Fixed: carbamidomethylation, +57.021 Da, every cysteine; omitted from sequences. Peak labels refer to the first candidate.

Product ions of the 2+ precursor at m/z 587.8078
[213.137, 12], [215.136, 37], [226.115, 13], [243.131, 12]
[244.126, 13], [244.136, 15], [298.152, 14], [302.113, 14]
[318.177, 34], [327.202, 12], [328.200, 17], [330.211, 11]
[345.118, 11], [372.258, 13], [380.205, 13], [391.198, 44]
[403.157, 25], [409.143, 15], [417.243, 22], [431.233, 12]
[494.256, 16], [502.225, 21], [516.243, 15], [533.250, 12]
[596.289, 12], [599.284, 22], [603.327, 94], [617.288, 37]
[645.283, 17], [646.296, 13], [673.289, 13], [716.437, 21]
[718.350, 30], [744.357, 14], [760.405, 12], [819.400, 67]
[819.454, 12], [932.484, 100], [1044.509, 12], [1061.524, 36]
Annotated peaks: 318.18: y3 +GNK, 417.24: y4 +V, 603.33: y5 +W, 718.35: y6 +D, 819.40: y7 +T, 932.48: y8 +L, 1061.52: y9 +E, 243.13: b2 +IE, 244.13: y2-17, 1044.51: y9-17, 215.14: a2, 302.11: DW internal, 516.24: LTDW internal
Assignment: IELTDWVGNK (near certain)
Elemental formula: C53H83N13O17; Theoretical neutral mass: 1173.6030 Da; Precursor error: -1.7 ppm; Intensity explained: 52%; Bond coverage: 7 of 9; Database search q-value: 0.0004; Measured neutral mass: 1173.601 Da

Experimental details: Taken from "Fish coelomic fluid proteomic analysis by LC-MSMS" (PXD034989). Protease for the digest: trypsin. Data were collected on timsTOF Pro.